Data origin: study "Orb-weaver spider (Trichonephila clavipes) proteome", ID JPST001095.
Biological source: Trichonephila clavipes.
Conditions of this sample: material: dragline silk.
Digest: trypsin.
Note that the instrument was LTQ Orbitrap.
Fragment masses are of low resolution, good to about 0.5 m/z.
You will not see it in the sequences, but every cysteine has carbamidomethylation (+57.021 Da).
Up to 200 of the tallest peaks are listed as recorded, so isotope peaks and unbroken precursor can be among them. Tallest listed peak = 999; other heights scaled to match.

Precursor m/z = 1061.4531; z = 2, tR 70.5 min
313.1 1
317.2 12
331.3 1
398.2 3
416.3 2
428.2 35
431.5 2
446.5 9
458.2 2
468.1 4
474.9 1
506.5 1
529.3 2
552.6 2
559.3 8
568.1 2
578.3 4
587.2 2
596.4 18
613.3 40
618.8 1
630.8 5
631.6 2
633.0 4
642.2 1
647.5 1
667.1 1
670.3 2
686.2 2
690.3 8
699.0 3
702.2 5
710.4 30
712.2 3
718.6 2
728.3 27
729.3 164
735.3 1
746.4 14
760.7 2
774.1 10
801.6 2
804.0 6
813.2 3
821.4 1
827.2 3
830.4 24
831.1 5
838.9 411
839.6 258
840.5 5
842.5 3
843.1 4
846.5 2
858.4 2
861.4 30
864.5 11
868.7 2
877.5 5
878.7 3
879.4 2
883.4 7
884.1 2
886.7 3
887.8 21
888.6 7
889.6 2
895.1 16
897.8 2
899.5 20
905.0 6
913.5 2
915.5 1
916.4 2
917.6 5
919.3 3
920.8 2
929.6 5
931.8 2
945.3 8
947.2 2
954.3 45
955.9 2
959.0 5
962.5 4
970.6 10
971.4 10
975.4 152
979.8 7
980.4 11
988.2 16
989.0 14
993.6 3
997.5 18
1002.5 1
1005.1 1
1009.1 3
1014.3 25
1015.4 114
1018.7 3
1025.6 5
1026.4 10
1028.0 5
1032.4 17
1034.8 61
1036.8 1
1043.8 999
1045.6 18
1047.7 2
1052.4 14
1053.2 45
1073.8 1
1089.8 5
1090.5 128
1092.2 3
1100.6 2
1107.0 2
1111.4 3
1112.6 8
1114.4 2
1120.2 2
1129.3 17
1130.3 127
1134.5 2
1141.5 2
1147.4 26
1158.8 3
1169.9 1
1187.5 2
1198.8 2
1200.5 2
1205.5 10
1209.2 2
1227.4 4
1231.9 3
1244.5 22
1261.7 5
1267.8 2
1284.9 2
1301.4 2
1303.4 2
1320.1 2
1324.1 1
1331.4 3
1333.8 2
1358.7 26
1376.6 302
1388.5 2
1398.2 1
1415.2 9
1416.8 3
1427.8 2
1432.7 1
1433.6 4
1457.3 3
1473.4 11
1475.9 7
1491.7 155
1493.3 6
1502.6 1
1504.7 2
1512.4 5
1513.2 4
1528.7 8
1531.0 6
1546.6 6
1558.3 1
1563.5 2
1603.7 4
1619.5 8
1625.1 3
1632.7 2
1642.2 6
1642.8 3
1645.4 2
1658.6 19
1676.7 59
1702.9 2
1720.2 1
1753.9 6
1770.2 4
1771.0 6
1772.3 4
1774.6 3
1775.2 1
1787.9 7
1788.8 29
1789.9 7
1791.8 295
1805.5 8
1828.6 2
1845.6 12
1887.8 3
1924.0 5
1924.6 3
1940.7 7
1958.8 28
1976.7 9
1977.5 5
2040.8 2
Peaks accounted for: 428.2 is b4-H2O; 613.3 is b6-H2O; 728.3 is b7-H2O; 729.3 is b7-NH3; 838.9 is y16 2+ or b16 2+; 861.4 is y8; 975.4 is y9; 1014.3 is b10-H2O; 1015.4 is b10-NH3; 1090.5 is y10; 1130.3 is b11-NH3; 1147.4 is b11; 1244.5 is b12-NH3; 1358.7 is y13-H2O; 1376.6 is y13; 1491.7 is y14; 1788.8 is b17-NH3; 1789.9 is b17-NH3 13C; 1791.8 is y17; 1958.8 is b19-NH3
Peptide: QSDDGKDGNDDNGNMLEGLK [99%]
Modifications: none
Chemical formula: C82H132N26O38S
Precursor error: -0.0 ppm
Backbone bonds with an ion: 6 of 19
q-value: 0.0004
Source protein: Spider silk-constituting element SpiCE-NMi1 (SpiCE-NMi1, A0A8X6WI55)
Species: Trichonephila clavipes
Order not shown by the fragments: Q1-D3, D4-K6, G8-D10, G13-K20